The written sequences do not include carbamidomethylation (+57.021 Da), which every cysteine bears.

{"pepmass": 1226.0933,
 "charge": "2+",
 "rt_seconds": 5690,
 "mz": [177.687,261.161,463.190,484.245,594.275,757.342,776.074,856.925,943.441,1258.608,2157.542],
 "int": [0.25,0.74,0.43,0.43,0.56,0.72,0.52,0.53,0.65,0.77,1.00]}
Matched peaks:
594.275,y6
757.342,y7 +Y
943.441,y9 +SV
261.161,b2 +FI
Possible identities:
- FIIWTQGAFESLDSVYGSDSTK 0.60

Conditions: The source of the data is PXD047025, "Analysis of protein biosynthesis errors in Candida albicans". Origin (species): Candida albicans. Recorded for this sample: strain: T0; genotype: wild type; material: cells; medium: YPD; time: exponential phase (OD 1.0-1.5). The enzyme used for digestion was trypsin. These spectra were measured on Q Exactive.